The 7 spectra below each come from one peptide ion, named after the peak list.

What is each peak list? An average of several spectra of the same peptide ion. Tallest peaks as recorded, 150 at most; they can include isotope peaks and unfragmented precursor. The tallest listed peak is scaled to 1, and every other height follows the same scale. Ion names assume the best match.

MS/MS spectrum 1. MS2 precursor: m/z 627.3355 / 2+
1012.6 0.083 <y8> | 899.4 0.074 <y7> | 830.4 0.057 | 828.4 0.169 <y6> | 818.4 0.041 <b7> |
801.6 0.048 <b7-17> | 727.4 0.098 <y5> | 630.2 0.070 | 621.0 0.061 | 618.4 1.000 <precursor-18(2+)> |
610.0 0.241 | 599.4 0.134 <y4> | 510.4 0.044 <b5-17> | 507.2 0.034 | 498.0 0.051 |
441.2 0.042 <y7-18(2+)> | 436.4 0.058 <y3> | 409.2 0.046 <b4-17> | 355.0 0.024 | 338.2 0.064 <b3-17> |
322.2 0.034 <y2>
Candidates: {"QILATQYNFR": "almost certain"}
Order not fixed by the main ion series: Q1-I2, F9-R10

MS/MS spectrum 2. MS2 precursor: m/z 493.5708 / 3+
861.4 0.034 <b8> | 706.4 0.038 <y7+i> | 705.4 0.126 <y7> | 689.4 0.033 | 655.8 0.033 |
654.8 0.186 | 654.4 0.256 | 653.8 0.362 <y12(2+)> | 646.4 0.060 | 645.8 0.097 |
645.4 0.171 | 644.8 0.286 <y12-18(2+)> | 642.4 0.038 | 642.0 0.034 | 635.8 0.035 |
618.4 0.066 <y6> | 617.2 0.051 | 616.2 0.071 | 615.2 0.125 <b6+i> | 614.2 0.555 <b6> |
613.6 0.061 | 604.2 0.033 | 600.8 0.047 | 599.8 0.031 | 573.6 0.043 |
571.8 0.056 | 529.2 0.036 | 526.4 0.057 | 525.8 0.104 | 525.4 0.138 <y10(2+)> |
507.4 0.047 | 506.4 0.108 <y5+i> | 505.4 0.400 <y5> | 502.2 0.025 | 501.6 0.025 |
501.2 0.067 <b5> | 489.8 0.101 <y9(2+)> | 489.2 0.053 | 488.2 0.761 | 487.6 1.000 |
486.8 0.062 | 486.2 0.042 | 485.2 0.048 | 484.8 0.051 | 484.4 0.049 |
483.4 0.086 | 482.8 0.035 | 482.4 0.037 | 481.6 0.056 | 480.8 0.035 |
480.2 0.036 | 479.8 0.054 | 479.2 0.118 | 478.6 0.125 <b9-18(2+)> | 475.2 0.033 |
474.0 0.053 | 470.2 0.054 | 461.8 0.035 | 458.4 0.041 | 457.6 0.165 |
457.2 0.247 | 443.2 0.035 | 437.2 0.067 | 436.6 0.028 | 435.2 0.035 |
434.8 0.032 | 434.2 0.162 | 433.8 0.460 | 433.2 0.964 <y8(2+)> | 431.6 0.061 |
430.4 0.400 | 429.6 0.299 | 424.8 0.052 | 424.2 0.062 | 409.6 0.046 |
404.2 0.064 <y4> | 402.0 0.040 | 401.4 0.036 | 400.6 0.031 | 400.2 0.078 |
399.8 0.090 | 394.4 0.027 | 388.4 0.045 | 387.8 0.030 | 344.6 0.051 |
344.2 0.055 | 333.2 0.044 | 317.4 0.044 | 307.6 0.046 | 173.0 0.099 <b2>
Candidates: {"GDPC(cam)ALC(cam)SLTSIGK": "almost certain"}
Order not fixed by the main ion series: G1-D2, P3-C4, S11-K14

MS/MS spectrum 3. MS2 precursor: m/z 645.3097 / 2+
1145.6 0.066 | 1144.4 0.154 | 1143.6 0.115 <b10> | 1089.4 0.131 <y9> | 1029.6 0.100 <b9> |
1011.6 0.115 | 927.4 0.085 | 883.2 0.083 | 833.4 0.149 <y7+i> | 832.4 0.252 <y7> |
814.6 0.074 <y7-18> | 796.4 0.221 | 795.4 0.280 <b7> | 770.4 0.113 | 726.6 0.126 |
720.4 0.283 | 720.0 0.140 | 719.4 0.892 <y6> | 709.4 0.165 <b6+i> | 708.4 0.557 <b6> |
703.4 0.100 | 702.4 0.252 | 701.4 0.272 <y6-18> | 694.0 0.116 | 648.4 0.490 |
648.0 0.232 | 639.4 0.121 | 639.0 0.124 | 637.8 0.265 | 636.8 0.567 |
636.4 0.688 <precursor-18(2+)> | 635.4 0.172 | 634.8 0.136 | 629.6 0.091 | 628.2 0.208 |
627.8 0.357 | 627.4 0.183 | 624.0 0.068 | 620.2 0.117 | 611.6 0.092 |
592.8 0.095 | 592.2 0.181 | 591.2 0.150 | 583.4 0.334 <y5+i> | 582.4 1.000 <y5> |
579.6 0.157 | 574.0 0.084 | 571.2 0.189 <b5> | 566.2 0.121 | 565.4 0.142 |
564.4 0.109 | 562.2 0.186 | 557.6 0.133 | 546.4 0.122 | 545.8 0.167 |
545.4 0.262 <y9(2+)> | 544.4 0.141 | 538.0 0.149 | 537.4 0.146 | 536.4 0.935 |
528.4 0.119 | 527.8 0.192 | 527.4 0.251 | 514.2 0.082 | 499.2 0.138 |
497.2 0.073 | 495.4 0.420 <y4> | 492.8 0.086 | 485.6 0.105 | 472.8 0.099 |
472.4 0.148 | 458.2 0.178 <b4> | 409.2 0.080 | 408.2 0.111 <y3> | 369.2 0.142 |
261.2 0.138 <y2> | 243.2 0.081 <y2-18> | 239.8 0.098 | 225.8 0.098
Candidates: {"AEEQIHSSFNK": "almost certain"}
Order not fixed by the main ion series: A1-E2, E3-Q4

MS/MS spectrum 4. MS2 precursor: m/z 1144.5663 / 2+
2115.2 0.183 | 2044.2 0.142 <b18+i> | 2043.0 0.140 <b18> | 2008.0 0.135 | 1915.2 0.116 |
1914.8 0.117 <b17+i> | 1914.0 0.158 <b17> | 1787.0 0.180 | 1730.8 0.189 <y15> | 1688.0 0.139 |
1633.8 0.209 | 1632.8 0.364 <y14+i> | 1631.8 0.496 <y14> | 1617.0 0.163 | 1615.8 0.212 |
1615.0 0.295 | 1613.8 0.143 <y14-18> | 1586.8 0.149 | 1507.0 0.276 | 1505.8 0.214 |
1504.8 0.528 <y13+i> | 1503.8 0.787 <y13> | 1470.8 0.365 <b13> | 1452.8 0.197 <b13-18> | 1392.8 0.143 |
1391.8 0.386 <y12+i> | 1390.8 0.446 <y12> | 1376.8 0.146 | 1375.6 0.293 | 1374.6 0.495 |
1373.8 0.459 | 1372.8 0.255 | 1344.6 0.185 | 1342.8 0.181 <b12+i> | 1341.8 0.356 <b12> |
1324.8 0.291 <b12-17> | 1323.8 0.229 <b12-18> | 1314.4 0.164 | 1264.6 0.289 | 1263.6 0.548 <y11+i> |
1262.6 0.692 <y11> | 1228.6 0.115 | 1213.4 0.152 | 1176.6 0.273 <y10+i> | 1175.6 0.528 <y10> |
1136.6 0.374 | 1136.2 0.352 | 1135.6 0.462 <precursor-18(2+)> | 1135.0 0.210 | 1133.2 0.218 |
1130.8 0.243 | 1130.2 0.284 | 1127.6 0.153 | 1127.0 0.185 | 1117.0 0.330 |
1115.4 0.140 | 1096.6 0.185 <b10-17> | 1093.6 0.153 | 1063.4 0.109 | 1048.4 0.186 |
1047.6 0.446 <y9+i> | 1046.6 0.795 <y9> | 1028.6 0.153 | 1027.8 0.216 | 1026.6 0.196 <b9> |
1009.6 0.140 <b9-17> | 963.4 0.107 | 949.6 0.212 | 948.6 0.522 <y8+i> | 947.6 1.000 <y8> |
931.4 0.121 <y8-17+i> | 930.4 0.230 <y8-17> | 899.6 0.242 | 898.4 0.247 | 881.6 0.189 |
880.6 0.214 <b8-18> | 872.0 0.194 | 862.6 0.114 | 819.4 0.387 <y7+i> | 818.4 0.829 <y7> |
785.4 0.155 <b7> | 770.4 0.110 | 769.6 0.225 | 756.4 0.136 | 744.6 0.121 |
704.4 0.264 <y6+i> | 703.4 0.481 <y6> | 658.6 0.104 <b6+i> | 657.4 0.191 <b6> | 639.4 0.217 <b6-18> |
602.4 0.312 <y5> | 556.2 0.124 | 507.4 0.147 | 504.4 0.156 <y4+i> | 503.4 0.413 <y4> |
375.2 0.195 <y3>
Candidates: {"LESDLVQIQSEVEDTVQEAR": "almost certain"}
Order not fixed by the main ion series: L1-L5, A19-R20

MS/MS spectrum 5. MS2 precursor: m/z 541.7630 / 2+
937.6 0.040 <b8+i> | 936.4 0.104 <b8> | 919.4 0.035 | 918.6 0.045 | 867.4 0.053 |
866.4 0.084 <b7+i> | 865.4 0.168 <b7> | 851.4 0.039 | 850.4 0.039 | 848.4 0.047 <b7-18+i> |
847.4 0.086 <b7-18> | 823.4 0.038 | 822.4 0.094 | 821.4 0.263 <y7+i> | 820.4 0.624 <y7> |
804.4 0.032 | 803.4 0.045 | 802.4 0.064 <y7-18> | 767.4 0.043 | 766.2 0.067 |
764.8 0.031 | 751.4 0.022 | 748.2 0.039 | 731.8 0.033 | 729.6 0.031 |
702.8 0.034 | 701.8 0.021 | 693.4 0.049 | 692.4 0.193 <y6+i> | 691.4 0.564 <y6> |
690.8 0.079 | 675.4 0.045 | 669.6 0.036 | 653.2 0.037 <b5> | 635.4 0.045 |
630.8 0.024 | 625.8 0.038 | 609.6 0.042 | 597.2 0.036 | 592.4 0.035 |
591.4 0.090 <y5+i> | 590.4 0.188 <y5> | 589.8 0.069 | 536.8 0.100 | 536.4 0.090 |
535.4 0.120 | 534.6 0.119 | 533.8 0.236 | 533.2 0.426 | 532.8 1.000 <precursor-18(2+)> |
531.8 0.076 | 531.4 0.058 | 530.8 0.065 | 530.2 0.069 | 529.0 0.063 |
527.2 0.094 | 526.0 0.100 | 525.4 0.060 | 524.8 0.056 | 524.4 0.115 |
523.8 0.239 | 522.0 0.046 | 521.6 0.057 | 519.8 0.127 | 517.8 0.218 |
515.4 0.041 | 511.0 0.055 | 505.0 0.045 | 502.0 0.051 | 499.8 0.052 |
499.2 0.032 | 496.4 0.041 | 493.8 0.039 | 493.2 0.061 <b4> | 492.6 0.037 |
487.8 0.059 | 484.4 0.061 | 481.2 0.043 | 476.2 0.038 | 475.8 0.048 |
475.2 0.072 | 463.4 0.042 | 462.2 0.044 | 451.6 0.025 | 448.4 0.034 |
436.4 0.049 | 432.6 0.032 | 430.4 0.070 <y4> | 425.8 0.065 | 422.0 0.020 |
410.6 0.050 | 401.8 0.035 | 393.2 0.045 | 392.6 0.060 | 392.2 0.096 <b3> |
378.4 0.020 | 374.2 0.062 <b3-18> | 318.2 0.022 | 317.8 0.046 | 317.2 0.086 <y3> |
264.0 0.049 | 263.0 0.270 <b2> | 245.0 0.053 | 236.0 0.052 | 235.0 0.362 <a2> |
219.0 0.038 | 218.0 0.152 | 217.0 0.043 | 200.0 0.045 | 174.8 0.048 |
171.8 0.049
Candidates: {"DFETC(cam)LVAK": "almost certain"}
Order not fixed by the main ion series: D1-F2

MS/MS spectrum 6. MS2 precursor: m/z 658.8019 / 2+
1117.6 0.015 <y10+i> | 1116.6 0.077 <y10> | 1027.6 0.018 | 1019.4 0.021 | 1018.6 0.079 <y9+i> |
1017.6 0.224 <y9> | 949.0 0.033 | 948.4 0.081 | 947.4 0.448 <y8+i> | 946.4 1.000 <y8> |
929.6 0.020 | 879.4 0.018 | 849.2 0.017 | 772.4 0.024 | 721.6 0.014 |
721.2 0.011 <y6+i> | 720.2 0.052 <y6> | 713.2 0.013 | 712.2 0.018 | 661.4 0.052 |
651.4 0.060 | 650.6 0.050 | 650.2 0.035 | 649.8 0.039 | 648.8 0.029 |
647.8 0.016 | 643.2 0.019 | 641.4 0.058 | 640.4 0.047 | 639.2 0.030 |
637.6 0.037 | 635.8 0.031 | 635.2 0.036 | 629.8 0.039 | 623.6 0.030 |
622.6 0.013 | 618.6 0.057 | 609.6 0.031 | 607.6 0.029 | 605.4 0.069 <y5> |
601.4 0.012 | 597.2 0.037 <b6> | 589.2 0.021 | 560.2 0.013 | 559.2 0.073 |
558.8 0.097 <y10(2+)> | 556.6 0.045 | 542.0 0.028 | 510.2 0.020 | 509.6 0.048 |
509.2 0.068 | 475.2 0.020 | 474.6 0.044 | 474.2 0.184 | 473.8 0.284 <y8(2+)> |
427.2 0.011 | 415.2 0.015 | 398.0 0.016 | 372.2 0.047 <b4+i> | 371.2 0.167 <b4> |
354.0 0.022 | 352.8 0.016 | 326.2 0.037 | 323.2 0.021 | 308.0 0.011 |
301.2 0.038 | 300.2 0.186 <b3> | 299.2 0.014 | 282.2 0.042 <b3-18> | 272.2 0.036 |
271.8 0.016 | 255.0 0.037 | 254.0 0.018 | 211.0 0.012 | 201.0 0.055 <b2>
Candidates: {"AEVAPEDSDLDR": "almost certain"}
Order not fixed by the main ion series: A1-E2, P5-E6, S8-R12

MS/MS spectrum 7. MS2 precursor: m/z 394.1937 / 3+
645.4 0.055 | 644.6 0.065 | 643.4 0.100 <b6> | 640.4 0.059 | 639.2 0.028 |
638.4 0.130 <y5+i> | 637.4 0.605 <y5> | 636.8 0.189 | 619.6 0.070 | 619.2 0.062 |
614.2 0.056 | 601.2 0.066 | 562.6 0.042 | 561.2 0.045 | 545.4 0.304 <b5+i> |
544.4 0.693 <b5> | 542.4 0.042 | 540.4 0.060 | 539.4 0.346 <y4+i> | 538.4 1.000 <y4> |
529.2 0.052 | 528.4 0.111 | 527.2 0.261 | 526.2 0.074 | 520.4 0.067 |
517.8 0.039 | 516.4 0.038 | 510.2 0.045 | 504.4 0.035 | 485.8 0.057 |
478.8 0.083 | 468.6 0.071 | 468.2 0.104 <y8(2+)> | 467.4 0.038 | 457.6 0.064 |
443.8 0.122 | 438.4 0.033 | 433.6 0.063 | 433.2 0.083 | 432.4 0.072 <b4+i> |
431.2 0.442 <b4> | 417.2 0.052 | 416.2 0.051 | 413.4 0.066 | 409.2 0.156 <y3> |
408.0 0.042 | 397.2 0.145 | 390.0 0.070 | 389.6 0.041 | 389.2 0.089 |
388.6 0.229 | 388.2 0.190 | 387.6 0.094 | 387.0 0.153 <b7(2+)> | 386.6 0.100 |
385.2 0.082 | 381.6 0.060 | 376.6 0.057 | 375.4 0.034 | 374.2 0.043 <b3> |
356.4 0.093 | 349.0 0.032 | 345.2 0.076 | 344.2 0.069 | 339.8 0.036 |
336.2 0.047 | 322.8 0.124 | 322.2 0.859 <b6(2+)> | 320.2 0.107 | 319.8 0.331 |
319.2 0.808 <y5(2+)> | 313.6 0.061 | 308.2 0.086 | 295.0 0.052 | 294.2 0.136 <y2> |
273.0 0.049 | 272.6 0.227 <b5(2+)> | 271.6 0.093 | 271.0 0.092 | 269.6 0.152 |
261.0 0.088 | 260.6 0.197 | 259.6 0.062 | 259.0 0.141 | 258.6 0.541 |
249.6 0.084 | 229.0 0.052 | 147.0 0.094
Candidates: {"NMQGLVEDFK": "almost certain"}
Order not fixed by the main ion series: N1-M2, F9-K10

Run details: Source species: Danio rerio. Fragmentation by CID. Fragment masses are of low resolution, good to about 0.5 m/z.